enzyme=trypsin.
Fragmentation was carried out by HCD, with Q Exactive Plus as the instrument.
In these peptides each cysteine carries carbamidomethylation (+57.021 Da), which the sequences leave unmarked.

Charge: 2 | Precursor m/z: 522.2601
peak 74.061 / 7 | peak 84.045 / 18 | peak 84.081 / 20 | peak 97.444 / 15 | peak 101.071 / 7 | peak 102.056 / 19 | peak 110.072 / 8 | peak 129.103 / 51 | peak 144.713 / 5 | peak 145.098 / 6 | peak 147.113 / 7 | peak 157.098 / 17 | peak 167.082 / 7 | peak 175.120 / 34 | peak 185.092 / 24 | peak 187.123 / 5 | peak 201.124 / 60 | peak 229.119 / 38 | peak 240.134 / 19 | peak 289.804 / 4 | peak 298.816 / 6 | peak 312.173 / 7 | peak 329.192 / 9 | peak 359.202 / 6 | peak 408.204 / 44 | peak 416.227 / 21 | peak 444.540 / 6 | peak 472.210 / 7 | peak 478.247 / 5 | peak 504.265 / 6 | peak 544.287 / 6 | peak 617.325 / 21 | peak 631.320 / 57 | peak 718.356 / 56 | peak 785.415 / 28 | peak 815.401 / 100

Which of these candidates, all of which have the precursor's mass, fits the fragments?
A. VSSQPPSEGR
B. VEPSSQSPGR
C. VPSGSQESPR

B.

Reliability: very strong, 99%
Fragment assignments:
815.401 → y8
201.124 → a2
631.320 → y6
718.356 → y7
408.204 → y8²⁺
229.119 → b2
175.120 → y1
185.092 → int(PS)
416.227 → y4
102.056 → immonium E
84.045 → immonium E-H2O
157.098 → int(PS-CO)
329.192 → y3
101.071 → immonium Q
167.082 → int(PS-H2O)
544.287 → y5